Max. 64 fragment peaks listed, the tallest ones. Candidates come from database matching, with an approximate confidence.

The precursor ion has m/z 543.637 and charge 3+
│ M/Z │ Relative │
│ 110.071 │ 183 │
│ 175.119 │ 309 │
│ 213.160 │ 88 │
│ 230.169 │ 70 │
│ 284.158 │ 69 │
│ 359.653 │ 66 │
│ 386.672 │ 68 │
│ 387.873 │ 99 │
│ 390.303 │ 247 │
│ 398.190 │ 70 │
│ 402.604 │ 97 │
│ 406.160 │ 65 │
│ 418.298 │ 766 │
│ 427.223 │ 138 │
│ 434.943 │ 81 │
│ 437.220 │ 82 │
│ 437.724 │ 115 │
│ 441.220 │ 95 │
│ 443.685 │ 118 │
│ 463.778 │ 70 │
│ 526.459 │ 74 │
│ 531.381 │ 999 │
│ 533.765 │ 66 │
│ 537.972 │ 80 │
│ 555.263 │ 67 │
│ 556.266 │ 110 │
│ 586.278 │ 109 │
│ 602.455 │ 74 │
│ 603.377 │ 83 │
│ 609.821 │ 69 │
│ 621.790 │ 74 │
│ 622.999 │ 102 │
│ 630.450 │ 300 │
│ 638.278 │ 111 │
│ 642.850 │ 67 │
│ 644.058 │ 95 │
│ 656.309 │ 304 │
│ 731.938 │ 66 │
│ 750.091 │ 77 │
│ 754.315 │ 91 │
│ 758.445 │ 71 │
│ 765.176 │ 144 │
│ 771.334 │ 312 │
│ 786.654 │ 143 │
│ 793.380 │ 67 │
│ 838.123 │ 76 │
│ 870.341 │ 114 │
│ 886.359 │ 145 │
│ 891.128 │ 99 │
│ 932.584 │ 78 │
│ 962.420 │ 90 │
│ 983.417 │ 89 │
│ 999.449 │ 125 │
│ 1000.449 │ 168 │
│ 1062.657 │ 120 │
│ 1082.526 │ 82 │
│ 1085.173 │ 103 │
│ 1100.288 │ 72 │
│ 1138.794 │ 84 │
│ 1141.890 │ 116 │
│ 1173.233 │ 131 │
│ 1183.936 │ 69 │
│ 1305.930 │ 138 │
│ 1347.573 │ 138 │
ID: [TMTpro]-ILVLDDTNHER, probability 99%
Elemental formula: C64[13C]7H118N18[15N]2O23
Theoretical neutral mass: 1627.8854 Da
Bonds covered: 9 of 10
Peak identities: H immonium at 110.071, y1 at 175.119, LV internal at 213.160, a1 at 390.303, b1 at 418.298, y3 at 441.220, y7^2 at 443.685, b2 at 531.381, y4 at 555.263, a3 at 602.455, b3 at 630.450, y5 at 656.309, y6-NH3 at 754.315, y6 at 771.334, y7 at 886.359, y8 at 999.449

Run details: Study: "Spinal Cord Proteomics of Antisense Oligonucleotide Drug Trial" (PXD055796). Sampled organism(s): Homo sapiens. Experimental condition: run type: fraction series; material: spinal cord tissue; extract: high-pH reversed-phase peptide fraction; fraction: 06. Protease for the digest: trypsin. The mass spectrometer used was Orbitrap Astral, with HCD as the fragmentation method.